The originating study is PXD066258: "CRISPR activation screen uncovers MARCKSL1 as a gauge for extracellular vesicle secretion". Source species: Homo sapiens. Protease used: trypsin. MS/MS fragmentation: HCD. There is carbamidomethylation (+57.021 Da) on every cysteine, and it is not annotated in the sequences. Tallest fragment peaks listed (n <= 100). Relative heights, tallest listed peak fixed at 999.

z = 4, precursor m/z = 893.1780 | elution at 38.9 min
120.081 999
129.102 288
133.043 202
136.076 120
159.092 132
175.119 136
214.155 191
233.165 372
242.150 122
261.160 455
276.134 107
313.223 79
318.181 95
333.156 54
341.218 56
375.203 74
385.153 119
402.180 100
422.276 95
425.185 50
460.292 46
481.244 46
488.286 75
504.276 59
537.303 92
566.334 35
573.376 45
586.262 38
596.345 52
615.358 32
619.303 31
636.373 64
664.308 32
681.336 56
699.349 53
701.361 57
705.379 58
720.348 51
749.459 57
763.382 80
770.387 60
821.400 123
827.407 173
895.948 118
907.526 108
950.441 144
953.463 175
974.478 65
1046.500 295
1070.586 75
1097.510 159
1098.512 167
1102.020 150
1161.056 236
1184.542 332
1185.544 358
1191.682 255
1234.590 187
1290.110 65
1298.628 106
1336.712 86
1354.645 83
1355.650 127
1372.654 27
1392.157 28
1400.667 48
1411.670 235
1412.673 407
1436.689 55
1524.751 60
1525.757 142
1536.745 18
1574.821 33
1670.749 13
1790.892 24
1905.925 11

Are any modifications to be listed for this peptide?
Negative.

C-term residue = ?
Lysine [K].

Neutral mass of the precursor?
It comes to 3568.683 Da, via (m/z − 1.00728) × 4.

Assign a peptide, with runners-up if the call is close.
QICPSLAGFQFTQWDSETHNESVSALVDKFK
Estimated probability: 0.99

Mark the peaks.
y3 +KFK: 422.276
y4 +D: 537.303
y5 +V: 636.373
y6 +L: 749.459
y8 +SA: 907.526
y12: 1336.712
y14 +TH: 1574.821
y16 +SE: 1790.892
y16^2+: 895.948
y17 +D: 1905.925
y17^2+: 953.463
y18^2+ +W: 1046.500
y20^2+ +TQ: 1161.056
y21^2+ +F: 1234.590
y22^2+ +Q: 1298.628
y24^2+ +GF: 1400.667
b2 +QI: 242.150
b3 +C: 402.180
b5 +PS: 586.262
b6 +L: 699.349
b7 +A: 770.387
b8 +G: 827.407
b9 +F: 974.478
y1-H2O: 129.102
y19-NH3^2+: 1102.020
y22-NH3^2+: 1290.110
y24-NH3^2+: 1392.157
b3-NH3: 385.153
b6-H2O: 681.336
a2: 214.155
int(FQ): 276.134
int(GFQ): 333.156
imm. F: 120.081
imm. C(cam): 133.043
imm. W: 159.092

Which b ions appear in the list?
b2, b3, b5, b6, b7, b8 and b9.

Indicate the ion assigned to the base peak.
Peak at m/z 120.081, assigned imm. F: the immonium ion of phenylalanine.

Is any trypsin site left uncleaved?
Missed after K29; count 1.

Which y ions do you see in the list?
y3, y4, y5, y6, y8, y12, y14, y16, y17, y18, y20, y21, y22 and y24.